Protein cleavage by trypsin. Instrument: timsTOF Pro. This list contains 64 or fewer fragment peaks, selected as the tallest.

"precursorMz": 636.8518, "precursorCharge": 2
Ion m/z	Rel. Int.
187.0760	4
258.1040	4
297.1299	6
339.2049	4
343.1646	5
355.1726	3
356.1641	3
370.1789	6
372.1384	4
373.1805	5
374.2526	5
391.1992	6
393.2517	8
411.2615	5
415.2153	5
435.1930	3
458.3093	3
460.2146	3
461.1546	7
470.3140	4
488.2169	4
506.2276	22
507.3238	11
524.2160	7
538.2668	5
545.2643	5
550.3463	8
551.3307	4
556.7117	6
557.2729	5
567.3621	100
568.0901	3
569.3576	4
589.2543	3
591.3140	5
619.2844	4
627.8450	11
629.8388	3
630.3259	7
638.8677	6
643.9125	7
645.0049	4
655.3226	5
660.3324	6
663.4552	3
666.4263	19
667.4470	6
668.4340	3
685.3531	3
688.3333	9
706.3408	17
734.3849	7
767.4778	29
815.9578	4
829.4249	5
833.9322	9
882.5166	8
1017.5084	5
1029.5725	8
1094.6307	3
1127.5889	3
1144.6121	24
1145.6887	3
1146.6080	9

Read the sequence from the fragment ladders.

Precursor neutral mass is 1271.689 Da (m/z 636.8518, charge state 2+).

Starting from water plus a proton (19.018), the y series reads from the C-terminus:
y ion 470.3140: +451.2962 = a gap (residues unknown)
y ion 567.3621: +97.0481 = P
y ion 666.4263: +99.0642 = V
y ion 767.4778: +101.0515 = T
y ion 882.5166: +115.0388 = D
y ion 1029.5725: +147.0559 = F
y ion 1144.6121: +115.0396 = D
Intact peptide (MH+) less the final y ion: 128.08 = K

b ladder as read from the N-terminus, with a proton (1.007) as the base:
b ion 391.1992: +390.1919 = a gap (residues unknown)
b ion 506.2276: +115.0284 = D
b ion 706.3408: +200.1132 = a gap that fits L/I + S, or T + V (order open)

Together the steps give KDFDTVP(451.2962 Da), with each open stretch written as its mass.

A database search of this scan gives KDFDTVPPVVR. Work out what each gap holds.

Gap 451.2962 -> PVVR (451.291)
The peptide's calculated mass is 1271.687 Da.

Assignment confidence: 99%
Explained peaks:
373.1805 b3-18
391.1992 b3
393.2517 internal VPPV
470.3140 y4
488.2169 b4-18
506.2276 b4
567.3621 y5
589.2543 b5-18
627.8450 p-18(2+)
666.4263 y6
688.3333 b6-18
706.3408 b6
767.4778 y7
882.5166 y8
1029.5725 y9
1127.5889 y10-17
1144.6121 y10